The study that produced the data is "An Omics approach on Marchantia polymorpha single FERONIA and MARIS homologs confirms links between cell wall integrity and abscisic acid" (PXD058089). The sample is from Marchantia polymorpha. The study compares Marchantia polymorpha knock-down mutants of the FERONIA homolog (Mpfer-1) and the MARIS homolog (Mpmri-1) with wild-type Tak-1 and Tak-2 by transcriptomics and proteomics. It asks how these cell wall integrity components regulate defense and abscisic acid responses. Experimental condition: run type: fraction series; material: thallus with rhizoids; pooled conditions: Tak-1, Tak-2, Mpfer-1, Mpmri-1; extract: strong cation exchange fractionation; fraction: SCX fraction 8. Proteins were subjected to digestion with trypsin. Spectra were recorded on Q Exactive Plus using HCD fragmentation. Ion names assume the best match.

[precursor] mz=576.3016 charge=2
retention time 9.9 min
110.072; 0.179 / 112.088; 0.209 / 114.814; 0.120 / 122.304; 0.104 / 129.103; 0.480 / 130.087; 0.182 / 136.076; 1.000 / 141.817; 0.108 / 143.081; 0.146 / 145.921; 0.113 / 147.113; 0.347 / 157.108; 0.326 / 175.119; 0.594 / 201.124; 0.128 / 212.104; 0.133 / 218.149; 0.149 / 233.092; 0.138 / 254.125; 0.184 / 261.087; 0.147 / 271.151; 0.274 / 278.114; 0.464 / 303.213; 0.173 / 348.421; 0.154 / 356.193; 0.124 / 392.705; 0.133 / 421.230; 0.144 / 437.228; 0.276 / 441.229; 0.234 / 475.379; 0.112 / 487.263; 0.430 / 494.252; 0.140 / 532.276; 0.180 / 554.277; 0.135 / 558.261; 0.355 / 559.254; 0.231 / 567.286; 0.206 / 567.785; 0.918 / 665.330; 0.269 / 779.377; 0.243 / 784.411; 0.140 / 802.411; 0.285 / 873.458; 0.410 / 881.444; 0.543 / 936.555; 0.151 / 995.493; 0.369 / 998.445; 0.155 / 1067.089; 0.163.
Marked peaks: precursor-NH3++ at 567.785 | y_1 at 175.119 | y_8 at 881.444 | y_4 at 487.263 | y_9 at 995.493 | y_1-H2O at 157.108 | b_2 at 271.151 | b_6 at 665.330 | b_7 at 779.377 | y_8++ at 441.229 | imm R-NH3 at 112.088 | precursor-H2O++ at 567.286 | b_2-NH3 at 254.125 | y_7++ at 392.705 | y_3-NH3 at 356.193
Ranking: {"RNPPAENPTR": 0.99}
Elemental formula: C47H78N18O16
Calculated monoisotopic mass: 1150.5843 Da
Share of listed intensity explained: 41%
Bond coverage: 6 of 9
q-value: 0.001
Stretches of unproven order: P4-E6, P8-T9